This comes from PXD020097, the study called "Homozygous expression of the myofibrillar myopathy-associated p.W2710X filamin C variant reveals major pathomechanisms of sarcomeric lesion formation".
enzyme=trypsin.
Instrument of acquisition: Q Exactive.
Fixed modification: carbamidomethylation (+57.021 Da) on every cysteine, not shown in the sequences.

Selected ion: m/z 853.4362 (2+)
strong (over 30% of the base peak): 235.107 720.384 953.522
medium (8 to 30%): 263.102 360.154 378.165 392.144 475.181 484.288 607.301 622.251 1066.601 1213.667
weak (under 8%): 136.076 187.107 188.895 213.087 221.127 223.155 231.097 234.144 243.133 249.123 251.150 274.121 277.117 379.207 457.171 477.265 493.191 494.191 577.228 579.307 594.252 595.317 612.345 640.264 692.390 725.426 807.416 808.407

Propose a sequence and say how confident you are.
#1 DFETFLPMLQHISK - very high

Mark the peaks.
{"y_8": 953.52, "a_2": 235.11, "int PMLQHI": 720.38, "b_4-H2O": 475.18, "y_9": 1066.60, "int PMLQH": 607.30, "b_2": 263.10, "b_5-H2O": 622.25, "y_4": 484.29, "int FET-H2O": 360.15, "b_3": 392.14, "y_10": 1213.67, "int FET": 378.17, "int ET-H2O": 213.09, "int LQH": 379.21, "y_8 2+": 477.27, "b_4": 493.19, "y_6": 725.43, "y_5": 612.35, "y_5-NH3": 595.32, "int TF": 249.12, "int HI": 251.15, "b_5": 640.26, "int FE": 277.12, "int HI-CO": 223.16, "y_2": 234.14, "int TF-CO": 221.13, "int ET": 231.10}

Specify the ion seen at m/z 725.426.
The peak at m/z 725.426 comes from y_6, that is, the last 6 residues (LQHISK), charge 1+.

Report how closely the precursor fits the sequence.
theoretical_mz=853.4345; error=+1.9 ppm.